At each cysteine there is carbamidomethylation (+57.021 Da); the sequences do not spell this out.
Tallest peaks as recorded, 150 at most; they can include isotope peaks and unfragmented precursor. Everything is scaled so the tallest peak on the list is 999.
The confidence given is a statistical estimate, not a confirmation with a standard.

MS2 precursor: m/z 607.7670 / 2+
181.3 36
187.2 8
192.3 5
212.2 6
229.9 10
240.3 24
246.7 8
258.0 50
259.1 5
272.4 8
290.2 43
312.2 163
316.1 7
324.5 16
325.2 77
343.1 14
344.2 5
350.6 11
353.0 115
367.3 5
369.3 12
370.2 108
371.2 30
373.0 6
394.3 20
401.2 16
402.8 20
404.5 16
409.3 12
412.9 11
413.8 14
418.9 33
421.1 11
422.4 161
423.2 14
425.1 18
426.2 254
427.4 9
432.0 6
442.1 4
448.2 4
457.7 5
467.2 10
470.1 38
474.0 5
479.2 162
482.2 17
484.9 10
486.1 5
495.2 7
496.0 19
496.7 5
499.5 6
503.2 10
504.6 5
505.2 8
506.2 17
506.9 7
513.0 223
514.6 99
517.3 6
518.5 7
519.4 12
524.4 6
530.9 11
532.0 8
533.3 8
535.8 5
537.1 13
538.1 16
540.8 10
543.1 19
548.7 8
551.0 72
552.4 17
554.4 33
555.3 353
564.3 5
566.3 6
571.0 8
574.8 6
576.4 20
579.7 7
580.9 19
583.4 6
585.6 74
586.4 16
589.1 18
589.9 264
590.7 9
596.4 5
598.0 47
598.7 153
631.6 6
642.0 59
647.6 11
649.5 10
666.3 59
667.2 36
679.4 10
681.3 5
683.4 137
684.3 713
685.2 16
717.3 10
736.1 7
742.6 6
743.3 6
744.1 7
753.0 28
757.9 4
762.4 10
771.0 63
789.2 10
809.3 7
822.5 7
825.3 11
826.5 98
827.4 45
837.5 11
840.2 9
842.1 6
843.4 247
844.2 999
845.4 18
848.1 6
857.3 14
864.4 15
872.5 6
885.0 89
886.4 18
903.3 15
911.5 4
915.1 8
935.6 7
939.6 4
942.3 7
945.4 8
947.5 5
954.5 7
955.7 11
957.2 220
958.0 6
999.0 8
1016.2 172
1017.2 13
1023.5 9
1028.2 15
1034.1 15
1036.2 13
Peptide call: EGALCEENMR(+6.02)
Reliability: 99%
PTMs: a heavy SILAC label on R10
Calculated mass: 1213.5163 Da
Share of listed intensity explained: 51%
Backbone bonds with an ion: 8 of 9
Observed mass: 1213.519 Da
Residues whose order the peaks leave open: E1-G2
Ions assigned: 181.3 is y1+, 312.2 is y2+, 426.2 is y3+, 555.3 is y4+, 684.3 is y5+, 844.2 is y6+, 957.2 is y7+, 479.2 is y7++, 514.6 is y8++, 258.0 is b3+, 666.3 is y5-H2O+, 353.0 is b4-H2O+, 598.7 is p-H2O++, 427.4 is y3+ 13C, 685.2 is y5+ 13C, 845.4 is y6+ 13C

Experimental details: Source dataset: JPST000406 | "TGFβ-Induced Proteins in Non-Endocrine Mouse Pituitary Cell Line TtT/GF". This sample is of Mus musculus origin. Sample details: strain: TtT/GF; material: cultured cells; silac mix: vehicle (light) and TGFβ (heavy); fraction: fraction 2. The peptides result from digestion with trypsin. Spectrometer: LTQ Orbitrap. Fragment masses are of low resolution, good to about 0.5 m/z.